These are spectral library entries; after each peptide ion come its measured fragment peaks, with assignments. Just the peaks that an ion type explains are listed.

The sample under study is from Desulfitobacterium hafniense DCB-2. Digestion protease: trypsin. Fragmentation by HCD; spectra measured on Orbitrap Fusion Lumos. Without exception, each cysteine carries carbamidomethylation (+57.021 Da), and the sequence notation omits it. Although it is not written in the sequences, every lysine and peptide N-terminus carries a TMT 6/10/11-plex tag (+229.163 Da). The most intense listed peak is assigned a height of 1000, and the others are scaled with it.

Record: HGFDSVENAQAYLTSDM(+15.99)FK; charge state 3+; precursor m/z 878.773
136.08/407 [Imm-Y]
200.10/246 [internal AQ]
230.17/713 [cleaved tag]
343.68/375 [b(4)++]
367.23/329 [b(1)]
376.28/728 [y(1)]
378.19/665 [b(5)-H2O++]
387.19/744 [b(5)++]
424.25/209 [b(2)]
427.72/375 [b(6)-H2O++]
436.73/190 [b(6)++]
501.25/614 [b(7)++]
523.35/542 [y(2)]
558.27/649 [b(8)++]
571.32/243 [b(3)]
593.79/958 [b(9)++]
606.38/741 [y(3)-CH4SO]
657.82/155 [b(10)++]
670.38/199 [y(3)]
686.35/974 [b(4)]
693.34/185 [b(11)++]
721.41/365 [y(4)-CH4SO]
755.37/583 [b(5)-H2O]
773.38/912 [b(5)]
808.44/682 [y(5)-CH4SO]
844.45/392 [a(6)]
854.44/236 [b(6)-H2O]
872.45/1000 [b(6)]
909.49/924 [y(6)-CH4SO]
973.49/426 [y(6)]
1001.49/881 [b(7)]
1022.58/434 [y(7)-CH4SO]
1115.54/690 [b(8)]
1185.64/328 [y(8)-CH4SO]
1186.57/467 [b(9)]
1256.68/178 [y(9)-CH4SO]
1314.63/205 [b(10)]
Estimated confidence: highly likely
Other possibilities: HGFDSVENAQAYLSTDM(+15.99)FK (less likely)

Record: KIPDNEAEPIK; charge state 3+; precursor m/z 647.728
230.17/655 [cleaved tag]
294.22/225 [b(1)++]
326.17/77 [internal IPD]
350.76/135 [b(2)++]
376.28/729 [y(1)]
456.80/578 [b(4)++]
489.36/178 [y(2)]
513.82/221 [b(5)++]
578.34/344 [b(6)++]
586.41/1000 [y(3)]
613.86/211 [b(7)++]
678.38/178 [b(8)++]
700.51/136 [b(2)]
715.46/123 [y(4)]
786.49/104 [y(5)]
1029.58/91 [y(7)]
1241.66/116 [y(9)]
Estimated confidence: almost certain

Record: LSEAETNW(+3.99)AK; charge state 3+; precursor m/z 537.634
102.06/115 [Imm-E]
216.10/105 [internal TN]
230.17/369 [cleaved tag]
315.26/75 [a(1)]
343.26/171 [b(1)]
376.28/771 [y(1)]
430.29/167 [b(2)]
447.32/1000 [y(2)]
531.34/132 [a(3)]
541.32/44 [b(3)-H2O]
559.33/738 [b(3)]
602.37/102 [a(4)]
612.36/51 [b(4)-H2O]
620.36/96 [y(3)-NH3]
630.37/633 [b(4)]
637.39/202 [y(3)]
731.42/193 [a(5)]
734.41/60 [y(4)-NH3]
751.43/86 [y(4)]
759.41/677 [b(5)]
832.46/47 [a(6)]
842.45/122 [b(6)-H2O]
860.46/130 [b(6)]
974.50/120 [b(7)]
Estimated confidence: highly likely

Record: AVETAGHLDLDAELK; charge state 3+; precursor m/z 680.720
110.07/795 [Imm-H]
230.17/608 [cleaved tag]
301.21/93 [b(1)]
376.28/604 [y(1)]
400.28/84 [b(2)]
448.25/250 [b(7)++]
489.36/222 [y(2)]
501.33/63 [a(3)]
529.32/176 [b(3)]
562.30/257 [b(9)++]
562.80/260 [b(9)++ 13C]
618.40/112 [y(3)]
630.37/198 [b(4)]
676.36/97 [b(11)++]
689.44/251 [y(4)]
701.41/289 [b(5)]
758.43/1000 [b(6)]
804.47/217 [y(5)]
917.55/122 [y(6)]
1032.58/207 [y(7)]
1145.67/88 [y(8)]
Estimated confidence: almost certain

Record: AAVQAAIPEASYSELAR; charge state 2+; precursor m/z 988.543
175.12/289 [y(1)]
227.10/188 [internal PE]
229.13/91 [y(2)-NH3]
230.17/813 [cleaved tag]
273.21/203 [a(1)]
298.14/182 [internal PEA]
301.21/449 [b(1)]
344.25/254 [a(2)]
359.24/121 [y(3)]
372.25/626 [b(2)]
443.32/173 [a(3)]
471.32/401 [b(3)]
571.38/140 [a(4)]
599.37/499 [b(4)]
670.41/572 [b(5)]
741.45/825 [b(6)]
826.54/109 [a(7)]
854.53/343 [b(7)]
896.45/329 [y(8)]
1105.52/135 [y(10)-NH3]
1122.55/1000 [y(10)]
1235.63/128 [y(11)]
1306.67/206 [y(12)]
1377.71/273 [y(13)]
1488.74/115 [y(14)-NH3]
1505.76/229 [y(14)]
1604.83/140 [y(15)]
1675.87/117 [y(16)]
Estimated confidence: almost certain